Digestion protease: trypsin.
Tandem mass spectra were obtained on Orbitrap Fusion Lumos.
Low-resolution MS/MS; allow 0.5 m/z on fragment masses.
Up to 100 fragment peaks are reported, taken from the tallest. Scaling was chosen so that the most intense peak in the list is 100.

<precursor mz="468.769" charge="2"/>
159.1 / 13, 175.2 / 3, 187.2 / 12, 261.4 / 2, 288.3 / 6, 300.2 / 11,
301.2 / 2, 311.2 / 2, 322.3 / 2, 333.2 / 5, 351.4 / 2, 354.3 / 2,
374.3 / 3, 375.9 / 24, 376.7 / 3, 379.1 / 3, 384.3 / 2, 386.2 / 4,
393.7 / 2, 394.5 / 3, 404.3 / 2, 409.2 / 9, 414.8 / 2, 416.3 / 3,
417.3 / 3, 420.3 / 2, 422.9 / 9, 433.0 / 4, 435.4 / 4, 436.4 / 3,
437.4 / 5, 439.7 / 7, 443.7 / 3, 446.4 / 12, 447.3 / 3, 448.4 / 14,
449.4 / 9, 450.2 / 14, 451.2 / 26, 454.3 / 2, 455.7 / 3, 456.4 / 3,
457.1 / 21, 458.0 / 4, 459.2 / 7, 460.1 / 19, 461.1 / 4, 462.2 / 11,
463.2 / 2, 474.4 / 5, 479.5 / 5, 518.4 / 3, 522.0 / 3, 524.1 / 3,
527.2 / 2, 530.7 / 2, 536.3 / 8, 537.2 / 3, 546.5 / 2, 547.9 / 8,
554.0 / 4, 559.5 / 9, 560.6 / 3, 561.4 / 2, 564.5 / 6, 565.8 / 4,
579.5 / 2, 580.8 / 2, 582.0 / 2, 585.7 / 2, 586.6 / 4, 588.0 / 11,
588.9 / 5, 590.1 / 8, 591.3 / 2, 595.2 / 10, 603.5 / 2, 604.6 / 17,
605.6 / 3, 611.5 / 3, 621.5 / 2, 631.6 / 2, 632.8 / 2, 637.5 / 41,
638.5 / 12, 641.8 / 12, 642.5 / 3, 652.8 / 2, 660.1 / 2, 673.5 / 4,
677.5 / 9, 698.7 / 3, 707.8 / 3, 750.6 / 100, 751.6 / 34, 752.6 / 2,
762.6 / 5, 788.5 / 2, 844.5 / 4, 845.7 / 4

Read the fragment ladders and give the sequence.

With m/z 468.769 and charge 2+, the precursor has a neutral mass of 935.523 Da.

y ladder (C-terminus first), start = water + proton (19.018):
y1 175.2: +156.2 = R
y2 288.3: +113.1 = L/I
y3 474.4: +186.1 = W
y4 637.5: +163.1 = Y
y5 750.6: +113.1 = L/I
Spacing between the final y ion and MH+: 185.9 = perhaps W, or A + D, or E + G, or S + V (order unknown)

b ladder, read from the N-terminal end, beginning with a proton (1.007):
b 187.2: +186.2 = perhaps W, or A + D, or E + G, or S + V (order unknown)
b 300.2: +113.0 = L/I
b 762.6: +462.4 = a stretch that the mass alone does not identify
Final b -> MH+ less water: 155.9 = R

So far the sequence reads {186.2}LYWLR, with masses in place of the unread parts. Mass does not tell L from I, so L stands for either.

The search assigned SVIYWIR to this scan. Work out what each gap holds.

- SV: calculated 186.100, observed 186.2
Peptide mass: 935.523 Da (calculated).

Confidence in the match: 0.90
Peak labels: 175.2 y_1+, 187.2 b_2+, 288.3 y_2+, 300.2 b_3+, 375.9 y_5++, 460.1 precursor-H2O++, 474.4 y_3+, 637.5 y_4+, 638.5 y_4+ isotope, 750.6 y_5+, 751.6 y_5+ isotope, 762.6 b_6+